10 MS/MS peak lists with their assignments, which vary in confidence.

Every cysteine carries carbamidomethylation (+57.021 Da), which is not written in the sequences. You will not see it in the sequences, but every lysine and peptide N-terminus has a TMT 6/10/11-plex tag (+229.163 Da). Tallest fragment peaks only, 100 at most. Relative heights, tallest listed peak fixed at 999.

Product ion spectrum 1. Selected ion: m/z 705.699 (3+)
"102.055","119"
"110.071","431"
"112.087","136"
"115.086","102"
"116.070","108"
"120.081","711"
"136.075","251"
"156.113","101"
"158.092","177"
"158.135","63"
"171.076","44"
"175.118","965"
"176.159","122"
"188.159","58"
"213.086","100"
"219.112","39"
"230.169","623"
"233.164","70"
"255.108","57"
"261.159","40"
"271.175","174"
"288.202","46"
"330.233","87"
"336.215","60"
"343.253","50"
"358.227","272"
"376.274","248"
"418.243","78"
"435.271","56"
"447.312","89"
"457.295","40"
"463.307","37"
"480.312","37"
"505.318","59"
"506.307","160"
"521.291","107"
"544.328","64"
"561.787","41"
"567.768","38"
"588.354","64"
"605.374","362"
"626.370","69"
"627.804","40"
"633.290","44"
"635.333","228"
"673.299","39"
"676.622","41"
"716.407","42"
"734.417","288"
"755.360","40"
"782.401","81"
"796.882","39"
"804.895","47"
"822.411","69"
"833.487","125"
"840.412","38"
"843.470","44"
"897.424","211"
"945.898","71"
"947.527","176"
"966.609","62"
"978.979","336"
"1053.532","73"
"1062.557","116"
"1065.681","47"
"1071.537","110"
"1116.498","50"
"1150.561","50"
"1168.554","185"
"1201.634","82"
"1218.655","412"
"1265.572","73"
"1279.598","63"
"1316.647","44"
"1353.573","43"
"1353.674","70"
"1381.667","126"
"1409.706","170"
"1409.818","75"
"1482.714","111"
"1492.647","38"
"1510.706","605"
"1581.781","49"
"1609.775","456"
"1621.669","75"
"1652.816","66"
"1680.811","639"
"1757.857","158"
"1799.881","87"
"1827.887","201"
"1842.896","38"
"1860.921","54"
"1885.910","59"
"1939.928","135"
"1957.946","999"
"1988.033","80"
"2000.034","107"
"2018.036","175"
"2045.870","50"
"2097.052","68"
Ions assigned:
  175.118 y1
  288.202 y2
  435.271 y3
  506.307 y4
  605.374 y5
  734.417 y6
  833.487 y7
  947.527 y8
  1062.557 y9
  1218.655 y10
  1757.857 y14
  358.227 b1
  521.291 b2
  635.333 b3
  782.401 b4
  897.424 b5
  1053.532 b6
  1168.554 b7
  1381.667 b9
  1510.706 b10
  1609.775 b11
  1680.811 b12
  1827.887 b13
  158.092 y1-NH3
  271.175 y2-NH3
  418.243 y3-NH3
  588.354 y5-NH3
  716.407 y6-H2O
  1201.634 y10-NH3
  1316.647 y11-NH3
  1265.572 b8-NH3
  633.290 b8-NH3++
  796.882 b11-NH3++
  330.233 a1
  1353.674 a9
  1482.714 a10
  1581.781 a11
  1652.816 a12
  1799.881 a13
  219.112 internal AF
  233.164 internal FL-CO
  261.159 internal FL
  102.055 E immonium
  112.087 R-NH3 immonium
  120.081 F immonium
  136.075 Y immonium
  230.169 tag ion
Rank 1: QYNFDRDNVEVAFLR - firm

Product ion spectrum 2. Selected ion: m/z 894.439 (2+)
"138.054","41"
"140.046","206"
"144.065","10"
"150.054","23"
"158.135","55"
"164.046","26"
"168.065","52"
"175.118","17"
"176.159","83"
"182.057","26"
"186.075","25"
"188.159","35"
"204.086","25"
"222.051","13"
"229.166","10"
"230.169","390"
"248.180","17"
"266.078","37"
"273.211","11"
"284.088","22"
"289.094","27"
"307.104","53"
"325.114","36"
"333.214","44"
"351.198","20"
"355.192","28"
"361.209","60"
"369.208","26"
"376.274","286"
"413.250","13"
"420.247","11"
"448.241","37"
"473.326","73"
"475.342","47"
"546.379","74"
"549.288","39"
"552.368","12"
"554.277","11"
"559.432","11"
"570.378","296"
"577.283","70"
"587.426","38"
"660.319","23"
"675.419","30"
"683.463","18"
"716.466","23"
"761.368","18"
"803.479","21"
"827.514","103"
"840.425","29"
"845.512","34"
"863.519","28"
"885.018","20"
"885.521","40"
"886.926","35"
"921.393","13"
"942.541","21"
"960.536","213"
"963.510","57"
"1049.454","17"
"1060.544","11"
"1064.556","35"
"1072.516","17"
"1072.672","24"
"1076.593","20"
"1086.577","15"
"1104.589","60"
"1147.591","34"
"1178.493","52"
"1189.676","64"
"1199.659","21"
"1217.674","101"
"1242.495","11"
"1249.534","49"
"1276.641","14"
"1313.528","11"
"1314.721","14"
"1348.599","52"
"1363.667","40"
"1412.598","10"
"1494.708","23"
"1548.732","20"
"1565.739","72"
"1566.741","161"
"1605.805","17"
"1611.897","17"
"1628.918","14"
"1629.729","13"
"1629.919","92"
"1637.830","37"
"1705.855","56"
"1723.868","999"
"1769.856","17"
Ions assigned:
  376.274 y1
  475.342 y2
  546.379 y3
  675.419 y4
  803.479 y5
  963.510 y6
  1064.556 y7
  361.209 b1
  448.241 b2
  577.283 b3
  1242.495 b8
  1313.528 b9
  1412.598 b10
  1147.591 y8-CH4SO
  1276.641 y9-CH4SO
  1363.667 y10-CH4SO
  660.319 b4-CH4SO
  761.368 b5-CH4SO
  921.393 b6-CH4SO
  1049.454 b7-CH4SO
  1178.493 b8-CH4SO
  1249.534 b9-CH4SO
  1348.599 b10-CH4SO
  333.214 a1
  420.247 a2
  549.288 a3
  230.169 tag ion
Rank 1: MSEM(ox)TCQEAVK - firm

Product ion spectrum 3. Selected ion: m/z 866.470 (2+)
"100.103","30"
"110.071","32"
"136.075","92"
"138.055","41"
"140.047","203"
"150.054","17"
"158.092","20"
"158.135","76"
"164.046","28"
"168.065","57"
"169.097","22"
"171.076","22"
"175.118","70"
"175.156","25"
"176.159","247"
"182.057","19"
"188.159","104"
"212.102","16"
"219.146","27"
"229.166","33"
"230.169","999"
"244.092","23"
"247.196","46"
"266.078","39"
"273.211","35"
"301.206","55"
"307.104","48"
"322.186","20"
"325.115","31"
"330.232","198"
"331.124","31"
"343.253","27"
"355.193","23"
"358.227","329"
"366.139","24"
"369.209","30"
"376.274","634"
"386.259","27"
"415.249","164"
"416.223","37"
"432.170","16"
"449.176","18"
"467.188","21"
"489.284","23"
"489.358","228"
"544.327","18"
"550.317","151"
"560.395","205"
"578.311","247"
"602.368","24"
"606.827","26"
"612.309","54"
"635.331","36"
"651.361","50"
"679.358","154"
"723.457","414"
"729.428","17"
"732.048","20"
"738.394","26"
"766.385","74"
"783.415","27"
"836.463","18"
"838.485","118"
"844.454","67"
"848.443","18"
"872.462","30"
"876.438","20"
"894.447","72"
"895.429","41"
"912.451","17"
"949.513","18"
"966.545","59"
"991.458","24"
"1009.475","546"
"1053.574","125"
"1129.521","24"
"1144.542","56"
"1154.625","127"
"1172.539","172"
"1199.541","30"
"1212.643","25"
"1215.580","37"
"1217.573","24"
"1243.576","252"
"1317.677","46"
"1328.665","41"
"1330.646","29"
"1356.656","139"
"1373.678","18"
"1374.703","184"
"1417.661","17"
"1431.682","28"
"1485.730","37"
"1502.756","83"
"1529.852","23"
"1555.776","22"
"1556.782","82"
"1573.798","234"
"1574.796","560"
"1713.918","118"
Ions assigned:
  376.274 y1
  489.358 y2
  560.395 y3
  723.457 y4
  838.485 y5
  966.545 y6
  1053.574 y7
  1154.625 y8
  1317.677 y9
  1374.703 y10
  358.227 b1
  415.249 b2
  578.311 b3
  679.358 b4
  766.385 b5
  894.447 b6
  1009.475 b7
  1172.539 b8
  1243.576 b9
  1356.656 b10
  949.513 y6-NH3
  876.438 b6-H2O
  991.458 b7-H2O
  330.232 a1
  550.317 a3
  651.361 a4
  738.394 a5
  1144.542 a8
  1215.580 a9
  1328.665 a10
  244.092 internal QD
  331.124 internal SQD
  432.170 internal TSQD
  136.075 Y immonium
  230.169 tag ion
Rank 1: QGYTSQDYAIK - firm

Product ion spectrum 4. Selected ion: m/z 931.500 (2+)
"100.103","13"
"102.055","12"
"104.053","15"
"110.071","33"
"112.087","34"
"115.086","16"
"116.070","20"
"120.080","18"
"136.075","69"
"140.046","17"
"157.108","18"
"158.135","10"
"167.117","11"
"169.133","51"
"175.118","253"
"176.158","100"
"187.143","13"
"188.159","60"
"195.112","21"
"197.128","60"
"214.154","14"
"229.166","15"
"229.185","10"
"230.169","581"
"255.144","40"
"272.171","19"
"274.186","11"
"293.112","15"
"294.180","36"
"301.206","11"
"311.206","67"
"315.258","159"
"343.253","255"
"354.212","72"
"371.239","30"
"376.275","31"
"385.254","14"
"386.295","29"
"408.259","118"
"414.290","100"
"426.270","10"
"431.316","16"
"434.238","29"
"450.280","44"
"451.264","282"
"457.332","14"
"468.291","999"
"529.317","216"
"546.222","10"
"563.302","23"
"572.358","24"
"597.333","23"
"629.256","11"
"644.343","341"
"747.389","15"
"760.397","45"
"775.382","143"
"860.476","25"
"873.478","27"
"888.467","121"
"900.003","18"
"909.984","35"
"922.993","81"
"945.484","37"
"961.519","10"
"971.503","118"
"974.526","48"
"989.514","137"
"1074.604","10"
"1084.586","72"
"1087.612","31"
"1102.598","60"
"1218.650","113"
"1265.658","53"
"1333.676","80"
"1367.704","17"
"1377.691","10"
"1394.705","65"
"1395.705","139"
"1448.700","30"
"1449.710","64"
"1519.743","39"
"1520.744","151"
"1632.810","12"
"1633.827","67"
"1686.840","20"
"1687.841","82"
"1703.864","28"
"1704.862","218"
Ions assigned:
  175.118 y1
  274.186 y2
  371.239 y3
  468.291 y4
  597.333 y5
  760.397 y6
  873.478 y7
  974.526 y8
  1087.612 y9
  1218.650 y10
  1333.676 y11
  1448.700 y12
  1519.743 y13
  343.253 b1
  414.290 b2
  529.317 b3
  644.343 b4
  775.382 b5
  888.467 b6
  989.514 b7
  1102.598 b8
  1265.658 b9
  1394.705 b10
  157.108 y1-H2O
  354.212 y3-NH3
  450.280 y4-H2O
  451.264 y4-NH3
  971.503 b7-H2O
  1084.586 b8-H2O
  315.258 a1
  386.295 a2
  747.389 a5
  860.476 a6
  961.519 a7
  1074.604 a8
  167.117 internal PP-CO
  169.133 internal PV-CO
  195.112 internal PP
  197.128 internal PV
  293.112 internal YE
  294.180 internal PPV
  102.055 E immonium
  104.053 M immonium
  112.087 R-NH3 immonium
  136.075 Y immonium
  230.169 tag ion
Rank 1: LADDMLTIYEPPVR - firm

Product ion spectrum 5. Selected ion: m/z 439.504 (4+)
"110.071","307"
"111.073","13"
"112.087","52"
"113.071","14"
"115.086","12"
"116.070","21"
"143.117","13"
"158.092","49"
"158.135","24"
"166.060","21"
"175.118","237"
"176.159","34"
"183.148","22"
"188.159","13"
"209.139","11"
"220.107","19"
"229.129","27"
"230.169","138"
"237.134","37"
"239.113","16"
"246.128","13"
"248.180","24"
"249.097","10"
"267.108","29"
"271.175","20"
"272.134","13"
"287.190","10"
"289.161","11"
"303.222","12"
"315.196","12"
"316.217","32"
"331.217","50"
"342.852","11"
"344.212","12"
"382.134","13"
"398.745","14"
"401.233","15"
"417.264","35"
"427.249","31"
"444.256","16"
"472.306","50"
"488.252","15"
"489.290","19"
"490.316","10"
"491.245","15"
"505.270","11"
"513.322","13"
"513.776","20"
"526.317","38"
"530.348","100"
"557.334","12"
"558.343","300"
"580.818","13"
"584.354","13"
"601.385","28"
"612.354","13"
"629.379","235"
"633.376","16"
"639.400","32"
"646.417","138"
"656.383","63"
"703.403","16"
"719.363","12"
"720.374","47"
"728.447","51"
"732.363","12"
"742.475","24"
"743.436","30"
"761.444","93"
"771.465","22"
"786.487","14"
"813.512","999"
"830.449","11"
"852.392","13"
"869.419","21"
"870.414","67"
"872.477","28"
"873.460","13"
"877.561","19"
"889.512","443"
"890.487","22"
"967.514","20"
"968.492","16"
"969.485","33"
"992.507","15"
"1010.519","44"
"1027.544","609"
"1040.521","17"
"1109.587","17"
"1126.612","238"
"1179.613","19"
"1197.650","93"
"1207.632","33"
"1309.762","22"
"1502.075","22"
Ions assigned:
  175.118 y1
  289.161 y2
  646.417 y3
  761.444 y4
  890.487 y5
  1027.544 y6
  1126.612 y7
  1197.650 y8
  331.217 b1
  558.343 b3
  629.379 b4
  728.447 b5
  158.092 y1-NH3
  272.134 y2-NH3
  315.196 y3-NH3++
  743.436 y4-H2O
  872.477 y5-H2O
  873.460 y5-NH3
  1010.519 y6-NH3
  505.270 y6-H2O++
  427.249 b2-H2O
  612.354 b4-NH3
  303.222 a1
  417.264 a2
  530.348 a3
  601.385 a4
  209.139 internal VH-CO
  237.134 internal VH
  239.113 internal HE-CO
  249.097 internal HE-H2O
  267.108 internal HE
  382.134 internal HED
  472.306 internal KN
  110.071 H immonium
  112.087 R-NH3 immonium
  230.169 tag ion
  111.073 H immonium isotope
Rank 1: TNLAVHEDKNR - firm

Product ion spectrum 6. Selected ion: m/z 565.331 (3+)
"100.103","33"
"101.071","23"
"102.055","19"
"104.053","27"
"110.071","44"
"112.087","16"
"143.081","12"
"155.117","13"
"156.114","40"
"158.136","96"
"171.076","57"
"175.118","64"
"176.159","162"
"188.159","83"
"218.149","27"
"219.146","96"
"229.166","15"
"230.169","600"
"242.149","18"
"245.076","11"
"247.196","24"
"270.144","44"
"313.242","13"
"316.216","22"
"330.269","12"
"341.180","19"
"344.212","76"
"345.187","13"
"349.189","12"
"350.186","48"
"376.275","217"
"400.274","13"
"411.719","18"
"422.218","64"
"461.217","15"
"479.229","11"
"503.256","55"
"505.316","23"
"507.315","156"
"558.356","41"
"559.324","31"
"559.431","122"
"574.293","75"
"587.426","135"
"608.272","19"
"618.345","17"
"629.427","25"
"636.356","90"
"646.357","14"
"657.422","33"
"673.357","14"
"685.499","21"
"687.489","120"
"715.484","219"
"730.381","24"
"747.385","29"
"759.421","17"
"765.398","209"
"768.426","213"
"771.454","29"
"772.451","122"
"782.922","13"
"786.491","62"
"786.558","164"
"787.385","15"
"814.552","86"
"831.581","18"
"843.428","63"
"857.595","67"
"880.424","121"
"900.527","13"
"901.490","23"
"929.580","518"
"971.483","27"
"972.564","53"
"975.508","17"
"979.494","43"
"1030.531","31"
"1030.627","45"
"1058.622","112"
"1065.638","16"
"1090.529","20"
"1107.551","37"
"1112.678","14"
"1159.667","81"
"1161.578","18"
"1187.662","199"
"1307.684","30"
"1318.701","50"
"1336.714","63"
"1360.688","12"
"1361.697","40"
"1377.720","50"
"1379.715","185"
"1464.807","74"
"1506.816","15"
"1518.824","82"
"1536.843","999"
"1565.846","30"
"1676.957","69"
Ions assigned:
  376.275 y1
  507.315 y2
  636.356 y3
  765.398 y4
  880.424 y5
  979.494 y6
  1107.551 y7
  587.426 b1
  715.484 b2
  814.552 b3
  929.580 b4
  1058.622 b5
  1187.662 b6
  1318.701 b7
  618.345 y3-H2O
  747.385 y4-H2O
  1090.529 y7-NH3
  559.431 a1
  687.489 a2
  786.558 a3
  1030.627 a5
  1159.667 a6
  559.324 parent-H2O+++
  101.071 Q immonium
  102.055 E immonium
  104.053 M immonium
  230.169 tag ion
Rank 1: KQVDEEMK - firm

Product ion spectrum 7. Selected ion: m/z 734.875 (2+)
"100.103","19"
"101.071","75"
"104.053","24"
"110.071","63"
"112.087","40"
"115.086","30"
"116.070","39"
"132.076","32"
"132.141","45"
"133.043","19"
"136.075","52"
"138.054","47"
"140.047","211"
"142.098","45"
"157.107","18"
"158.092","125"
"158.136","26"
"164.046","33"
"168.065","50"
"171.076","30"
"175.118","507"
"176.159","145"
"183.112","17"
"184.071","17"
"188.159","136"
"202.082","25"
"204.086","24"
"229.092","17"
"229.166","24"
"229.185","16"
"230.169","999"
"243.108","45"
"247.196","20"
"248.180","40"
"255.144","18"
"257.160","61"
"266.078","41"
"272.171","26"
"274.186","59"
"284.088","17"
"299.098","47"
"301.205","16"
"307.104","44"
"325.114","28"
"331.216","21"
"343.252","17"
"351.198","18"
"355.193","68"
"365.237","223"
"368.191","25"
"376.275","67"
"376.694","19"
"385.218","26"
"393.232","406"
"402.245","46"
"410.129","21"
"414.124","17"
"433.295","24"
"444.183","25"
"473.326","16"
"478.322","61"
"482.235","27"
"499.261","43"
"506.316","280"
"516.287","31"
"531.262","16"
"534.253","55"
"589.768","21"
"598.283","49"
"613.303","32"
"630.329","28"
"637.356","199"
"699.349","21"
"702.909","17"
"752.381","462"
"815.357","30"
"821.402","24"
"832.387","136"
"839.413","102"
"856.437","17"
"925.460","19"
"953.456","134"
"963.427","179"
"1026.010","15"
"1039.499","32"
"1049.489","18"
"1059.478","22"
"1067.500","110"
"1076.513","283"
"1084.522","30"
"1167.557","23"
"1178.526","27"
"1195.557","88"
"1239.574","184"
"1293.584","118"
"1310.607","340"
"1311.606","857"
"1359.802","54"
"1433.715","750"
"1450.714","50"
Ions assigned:
  175.118 y1
  274.186 y2
  402.245 y3
  516.287 y4
  630.329 y5
  832.387 y7
  963.427 y8
  1076.513 y9
  393.232 b1
  506.316 b2
  637.356 b3
  752.381 b4
  839.413 b5
  953.456 b6
  1067.500 b7
  1195.557 b8
  157.107 y1-H2O
  158.092 y1-NH3
  257.160 y2-NH3
  385.218 y3-NH3
  499.261 y4-NH3
  613.303 y5-NH3
  699.349 y6-H2O
  815.357 y7-NH3
  1059.478 y9-NH3
  821.402 b5-H2O
  1049.489 b7-H2O
  1178.526 b8-NH3
  365.237 a1
  478.322 a2
  925.460 a6
  1039.499 a7
  1167.557 a8
  184.071 internal SN-H2O
  202.082 internal SN
  229.092 internal NN
  243.108 internal NQ
  444.183 internal SNNQ
  101.071 Q immonium
  104.053 M immonium
  112.087 R-NH3 immonium
  136.075 Y immonium
  230.169 tag ion
Rank 1: YLMDSNNQVR - firm

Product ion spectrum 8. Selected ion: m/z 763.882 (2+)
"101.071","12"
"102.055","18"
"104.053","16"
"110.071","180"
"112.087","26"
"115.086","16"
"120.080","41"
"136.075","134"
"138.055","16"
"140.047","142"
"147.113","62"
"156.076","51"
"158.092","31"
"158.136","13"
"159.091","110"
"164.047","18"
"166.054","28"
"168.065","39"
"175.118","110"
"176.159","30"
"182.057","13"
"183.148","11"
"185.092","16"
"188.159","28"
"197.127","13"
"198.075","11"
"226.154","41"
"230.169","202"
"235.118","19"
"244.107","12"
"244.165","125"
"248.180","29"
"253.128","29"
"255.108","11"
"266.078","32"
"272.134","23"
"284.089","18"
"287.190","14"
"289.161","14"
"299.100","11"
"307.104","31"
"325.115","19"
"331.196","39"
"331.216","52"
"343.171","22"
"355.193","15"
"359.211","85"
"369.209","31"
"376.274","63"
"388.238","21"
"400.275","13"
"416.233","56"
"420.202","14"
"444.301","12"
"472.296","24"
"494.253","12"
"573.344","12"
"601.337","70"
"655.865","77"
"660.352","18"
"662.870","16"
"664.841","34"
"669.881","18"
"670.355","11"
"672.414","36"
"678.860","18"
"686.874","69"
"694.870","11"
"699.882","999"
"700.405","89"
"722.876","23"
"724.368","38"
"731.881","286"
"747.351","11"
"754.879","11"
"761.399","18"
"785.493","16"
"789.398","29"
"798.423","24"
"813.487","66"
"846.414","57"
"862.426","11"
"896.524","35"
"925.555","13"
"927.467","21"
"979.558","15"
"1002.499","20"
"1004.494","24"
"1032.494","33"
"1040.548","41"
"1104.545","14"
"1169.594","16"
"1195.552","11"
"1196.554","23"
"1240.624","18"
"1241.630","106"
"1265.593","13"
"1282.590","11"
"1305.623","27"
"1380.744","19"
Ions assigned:
  175.118 y1
  289.161 y2
  420.202 y3
  359.211 b1
  472.296 b2
  601.337 b3
  700.405 b4
  813.487 b5
  158.092 y1-NH3
  272.134 y2-NH3
  862.426 y7-CH4SO
  1104.545 y9-CH4SO
  896.524 b6-CH4SO
  331.216 a1
  444.301 a2
  573.344 a3
  672.414 a4
  785.493 a5
  731.881 parent-CH4SO++
  754.879 parent-H2O++
  102.055 E immonium
  104.053 M immonium
  112.087 R-NH3 immonium
  230.169 tag ion
Rank 1: ELEVLM(ox)M(ox)MNR - fair; else ELEVLM(ox)MM(ox)NR - speculative
The fragments leave the site open.

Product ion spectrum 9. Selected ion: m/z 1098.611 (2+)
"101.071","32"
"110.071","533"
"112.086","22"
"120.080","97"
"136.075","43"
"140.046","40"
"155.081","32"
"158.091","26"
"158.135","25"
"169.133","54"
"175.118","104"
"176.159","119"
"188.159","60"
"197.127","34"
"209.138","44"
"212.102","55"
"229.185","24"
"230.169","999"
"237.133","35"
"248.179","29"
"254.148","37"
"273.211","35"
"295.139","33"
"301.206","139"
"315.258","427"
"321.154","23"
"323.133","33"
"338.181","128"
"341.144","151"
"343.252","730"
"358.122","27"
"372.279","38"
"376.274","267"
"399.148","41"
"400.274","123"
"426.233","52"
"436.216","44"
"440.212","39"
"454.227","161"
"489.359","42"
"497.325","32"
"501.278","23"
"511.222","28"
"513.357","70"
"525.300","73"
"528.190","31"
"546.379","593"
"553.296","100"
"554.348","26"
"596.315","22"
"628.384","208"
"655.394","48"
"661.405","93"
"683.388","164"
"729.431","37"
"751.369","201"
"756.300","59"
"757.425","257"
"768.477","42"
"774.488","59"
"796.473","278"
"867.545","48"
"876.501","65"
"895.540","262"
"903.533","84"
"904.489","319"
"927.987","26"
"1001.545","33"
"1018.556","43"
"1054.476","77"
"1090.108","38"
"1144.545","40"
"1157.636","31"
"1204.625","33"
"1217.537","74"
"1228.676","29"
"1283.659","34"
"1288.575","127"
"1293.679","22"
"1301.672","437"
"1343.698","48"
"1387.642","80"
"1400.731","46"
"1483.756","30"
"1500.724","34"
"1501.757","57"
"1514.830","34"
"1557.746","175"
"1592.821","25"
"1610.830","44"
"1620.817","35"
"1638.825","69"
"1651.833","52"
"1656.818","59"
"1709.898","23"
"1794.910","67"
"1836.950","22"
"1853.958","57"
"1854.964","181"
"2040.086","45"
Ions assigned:
  376.274 y1
  489.359 y2
  546.379 y3
  661.405 y4
  774.488 y5
  903.533 y6
  1018.556 y7
  1204.625 y9
  1301.672 y10
  1400.731 y11
  1853.958 y16
  343.252 b1
  497.325 b3
  554.348 b4
  683.388 b5
  796.473 b6
  895.540 b7
  1293.679 b11
  1283.659 y10-H2O
  315.258 a1
  655.394 a5
  768.477 a6
  867.545 a7
  212.102 internal PGG
  254.148 internal VPG
  341.144 internal PGGE
  399.148 internal PGED
  454.227 internal PGGEL
  528.190 internal PGEDE
  553.296 internal PGGELV
  230.169 tag ion
Rank 1: LPGGELVPGEDEIDGLK - firm

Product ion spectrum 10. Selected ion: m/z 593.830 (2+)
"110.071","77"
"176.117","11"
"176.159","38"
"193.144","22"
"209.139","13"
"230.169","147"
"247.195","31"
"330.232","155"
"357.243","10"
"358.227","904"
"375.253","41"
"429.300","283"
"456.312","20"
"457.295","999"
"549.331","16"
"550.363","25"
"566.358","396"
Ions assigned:
  358.227 b1
  330.232 a1
  110.071 H immonium
  230.169 tag ion
Rank 1: QFVDVHGR - tentative

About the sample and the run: Material from Nematostella vectensis was analysed. Proteolysis was carried out with trypsin. Tandem mass spectra were obtained on Q Exactive.